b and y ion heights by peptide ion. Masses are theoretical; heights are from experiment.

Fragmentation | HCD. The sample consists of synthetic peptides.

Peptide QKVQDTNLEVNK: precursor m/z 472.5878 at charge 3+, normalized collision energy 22
147.113 10 y1
261.156 25 y2
300.161 8 b5++
301.679 16 y5++
350.685 17 b6++
356.229 3 b3
358.701 9 y6++
360.224 65 y3
407.706 18 b7++
409.224 12 y7++
464.248 13 b8++
484.288 2 b4
489.267 100 y4
528.770 7 b9++
578.304 2 b10++
580.301 2 y10++
599.315 9 b5
602.351 79 y5
644.349 12 y11++
700.362 62 b6
716.394 64 y6
814.405 17 b7
817.441 9 y7
932.468 9 y8

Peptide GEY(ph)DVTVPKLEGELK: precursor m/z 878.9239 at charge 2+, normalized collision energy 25
147.113 3 y1
260.197 7 y2
430.101 5 b3
446.261 4 y4
545.128 12 b4
575.304 2 y5
606.864 2 y11++
644.196 14 b5
664.377 2 y12++
688.388 3 y6
745.244 10 b6
785.892 7 y13++
844.312 16 b7
850.413 1 y14++
913.535 100 y8
1012.604 16 y9
1113.651 27 y10
1182.544 1 b10
1212.720 5 y11
1311.587 3 b11
1327.747 3 y12
1497.651 6 b13
1610.735 1 b14

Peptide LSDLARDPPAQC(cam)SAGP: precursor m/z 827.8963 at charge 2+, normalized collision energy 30
116.071 50 y1
173.092 89 y2
201.123 10 b2
244.129 16 y3
316.150 18 b3
331.161 11 y4
429.234 6 b4
491.192 16 y5
582.804 28 b11++
656.373 27 b6
662.819 19 b12++
706.335 8 b13++
741.854 15 b14++
770.365 24 b15++
771.400 100 b7
787.340 7 y8
868.452 23 b8
884.393 52 y9
965.505 7 b9
1036.542 43 b10
1155.521 8 y11
1164.601 60 b11
1226.558 7 y12
1324.631 10 b12
1411.663 17 b13
1454.669 10 y14
1482.701 29 b14
1539.722 12 b15

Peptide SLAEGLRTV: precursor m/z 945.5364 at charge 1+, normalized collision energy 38
201.123 72 b2
219.134 14 y2
272.160 47 b3
375.235 14 y3
401.203 11 b4
458.225 35 b5
488.319 8 y4
545.341 100 y5
571.309 10 b6
674.383 9 y6
727.410 42 b7
745.420 38 y7
828.457 8 b8

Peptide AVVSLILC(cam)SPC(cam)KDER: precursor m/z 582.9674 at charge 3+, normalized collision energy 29
171.113 58 b2
175.119 7 y1
270.181 12 b3
304.162 52 y2
357.213 5 b4
402.687 3 y6++
419.188 3 y3
446.203 3 y7++
470.297 3 b5
526.218 20 y8++
547.283 2 y4
582.760 52 y9++
639.302 58 y10++
695.844 38 y11++
707.314 2 y5
739.361 100 y12++
788.895 89 y13++
804.367 22 y6
838.429 2 y14++
891.399 22 y7
1051.430 27 y8
1164.514 20 y9
1277.598 3 y10

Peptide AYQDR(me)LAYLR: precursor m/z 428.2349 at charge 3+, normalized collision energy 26
175.119 2 y1
235.108 4 b2
403.256 5 y6++
451.266 3 y3
460.769 15 y7++
522.303 3 y4
524.799 100 y8++
606.330 29 y9++
635.388 1 y5
761.394 1 b6

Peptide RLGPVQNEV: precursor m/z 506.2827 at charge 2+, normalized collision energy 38
118.086 16 y1
212.637 8 b4++
247.129 1 y2
262.171 2 b5++
270.192 9 b2
327.214 61 b3
361.172 1 y3
383.222 2 b7++
424.267 10 b4
447.743 3 b8++
523.335 100 b5
651.394 63 b6
765.437 40 b7
894.479 13 b8